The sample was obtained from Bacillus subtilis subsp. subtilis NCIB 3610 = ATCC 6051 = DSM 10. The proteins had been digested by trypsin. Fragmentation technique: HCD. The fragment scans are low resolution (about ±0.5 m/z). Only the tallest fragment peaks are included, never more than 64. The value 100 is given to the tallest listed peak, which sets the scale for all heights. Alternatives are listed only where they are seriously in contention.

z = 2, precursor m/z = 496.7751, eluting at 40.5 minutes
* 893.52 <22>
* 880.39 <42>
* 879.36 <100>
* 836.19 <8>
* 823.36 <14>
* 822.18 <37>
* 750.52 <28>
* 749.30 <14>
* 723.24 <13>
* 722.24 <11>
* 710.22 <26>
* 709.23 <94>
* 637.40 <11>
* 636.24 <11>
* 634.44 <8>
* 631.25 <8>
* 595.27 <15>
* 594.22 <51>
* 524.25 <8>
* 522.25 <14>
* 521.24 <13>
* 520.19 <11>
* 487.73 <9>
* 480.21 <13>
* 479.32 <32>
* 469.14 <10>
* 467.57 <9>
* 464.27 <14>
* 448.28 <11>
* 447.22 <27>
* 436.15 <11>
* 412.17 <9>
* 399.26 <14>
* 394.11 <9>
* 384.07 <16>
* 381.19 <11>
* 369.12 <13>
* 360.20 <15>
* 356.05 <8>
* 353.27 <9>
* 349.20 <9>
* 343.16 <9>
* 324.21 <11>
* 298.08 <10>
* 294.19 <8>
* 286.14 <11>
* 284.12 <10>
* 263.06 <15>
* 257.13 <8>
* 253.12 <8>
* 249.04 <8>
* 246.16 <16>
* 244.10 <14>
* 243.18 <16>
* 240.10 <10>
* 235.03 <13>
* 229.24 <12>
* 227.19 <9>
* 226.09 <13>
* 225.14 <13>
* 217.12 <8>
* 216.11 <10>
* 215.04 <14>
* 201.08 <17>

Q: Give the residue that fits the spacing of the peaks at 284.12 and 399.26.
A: The spacing comes out at 115.14. That corresponds to aspartate (D), residue mass 115.03.

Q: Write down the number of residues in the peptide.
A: Its length is 9 residues.

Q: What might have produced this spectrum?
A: LGLDFSNVK (0.99)

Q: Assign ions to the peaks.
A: {"y2": 246.16, "y3": 360.20, "y4": 447.22, "y5": 594.22, "y6": 709.23, "y7": 822.18, "y8": 879.36, "b3": 284.12, "b4": 399.26, "y3-NH3": 343.16, "b4-H2O": 381.19, "prec-H2O(2+)": 487.73, "y4 13C": 448.28, "y5 13C": 595.27, "y6 13C": 710.22, "y7 13C": 823.36, "y8 13C": 880.39}

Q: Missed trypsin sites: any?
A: Missed sites: 0.